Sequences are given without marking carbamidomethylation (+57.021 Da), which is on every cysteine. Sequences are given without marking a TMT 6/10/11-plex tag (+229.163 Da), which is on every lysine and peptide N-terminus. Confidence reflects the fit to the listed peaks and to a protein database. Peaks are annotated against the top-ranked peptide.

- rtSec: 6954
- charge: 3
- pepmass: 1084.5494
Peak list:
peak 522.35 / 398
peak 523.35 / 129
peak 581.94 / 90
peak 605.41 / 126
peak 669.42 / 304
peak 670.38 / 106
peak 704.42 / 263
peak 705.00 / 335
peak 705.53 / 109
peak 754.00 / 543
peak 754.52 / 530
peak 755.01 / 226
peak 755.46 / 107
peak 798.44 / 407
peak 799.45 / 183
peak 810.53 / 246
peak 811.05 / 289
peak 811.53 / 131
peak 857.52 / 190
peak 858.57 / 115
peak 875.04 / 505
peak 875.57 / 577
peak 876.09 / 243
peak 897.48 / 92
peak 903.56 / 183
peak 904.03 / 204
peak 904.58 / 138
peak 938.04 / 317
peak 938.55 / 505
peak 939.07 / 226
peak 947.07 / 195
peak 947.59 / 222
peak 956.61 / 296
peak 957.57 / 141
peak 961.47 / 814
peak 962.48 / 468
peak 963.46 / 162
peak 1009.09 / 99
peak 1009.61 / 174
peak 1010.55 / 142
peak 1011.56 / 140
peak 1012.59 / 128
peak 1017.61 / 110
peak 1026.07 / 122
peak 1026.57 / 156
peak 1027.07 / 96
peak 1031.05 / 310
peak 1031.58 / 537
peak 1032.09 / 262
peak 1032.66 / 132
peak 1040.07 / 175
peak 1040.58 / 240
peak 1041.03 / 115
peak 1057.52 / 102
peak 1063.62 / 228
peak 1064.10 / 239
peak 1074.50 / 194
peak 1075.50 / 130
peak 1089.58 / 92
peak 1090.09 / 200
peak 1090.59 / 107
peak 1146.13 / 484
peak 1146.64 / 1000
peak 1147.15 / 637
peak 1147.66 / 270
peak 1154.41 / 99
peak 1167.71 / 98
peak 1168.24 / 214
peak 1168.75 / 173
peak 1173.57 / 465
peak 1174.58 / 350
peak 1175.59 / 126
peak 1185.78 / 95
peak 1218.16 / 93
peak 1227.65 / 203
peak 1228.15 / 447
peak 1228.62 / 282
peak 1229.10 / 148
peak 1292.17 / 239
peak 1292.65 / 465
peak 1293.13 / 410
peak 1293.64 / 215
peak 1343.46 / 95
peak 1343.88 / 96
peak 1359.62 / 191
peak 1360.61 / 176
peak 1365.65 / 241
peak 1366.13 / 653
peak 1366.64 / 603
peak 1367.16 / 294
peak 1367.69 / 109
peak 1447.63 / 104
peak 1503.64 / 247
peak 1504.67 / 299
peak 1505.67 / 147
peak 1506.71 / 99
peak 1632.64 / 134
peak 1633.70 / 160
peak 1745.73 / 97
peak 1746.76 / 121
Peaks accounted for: 522.35 = y4; 669.42 = y5 +M[+15.9949]; 798.44 = y6 +E; 961.47 = y7 +Y; 1074.50 = y8 +L; 1173.57 = y9 +V; 1359.62 = y10 +W; 857.52 = b5; 956.61 = b6 +V; 704.42 = b10 2+; 754.00 = b11 2+ +V; 810.53 = b12 2+ +L; 875.04 = b13 2+ +E; 903.56 = b14 2+ +G; 947.07 = b15 2+ +S; 1040.07 = b16 2+ +W; 1089.58 = b17 2+ +V; 1146.13 = b18 2+ +L; 1228.15 = b19 2+ +Y; 1292.65 = b20 2+ +E; 1366.13 = b21 2+ +M[+15.9949]; 1057.52 = y8-NH3; 938.04 = b15-H2O 2+; 523.35 = y4 isotope; 670.38 = y5 isotope; 799.45 = y6 isotope; 858.57 = b5 isotope; 957.57 = b6 isotope; 962.48 = y7 isotope; 1075.50 = y8 isotope; 1174.58 = y9 isotope; 1360.61 = y10 isotope
Sequences that fit: {"FHLTEVHSLNVLEGSWVLYEM[+15.9949]PSYR": "99%"}
PTMs: oxidation on M21 | Mass error: -1.9 ppm | Intensity explained: 39% | Backbone bonds with an ion: 14 of 24 | Taxon: Bos taurus | Order not fixed by the main ion series: F1-E5, H7-N10, P22-R25

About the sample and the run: The study covers Homo sapiens and Bos taurus. The sample: material: eye lens; extract: tryptic peptides, high-pH reversed-phase fraction; fraction: 4. Enzyme used for proteolysis: trypsin. Measured on Orbitrap Fusion Lumos (CID). Expect fragment mass errors of up to 0.5 m/z.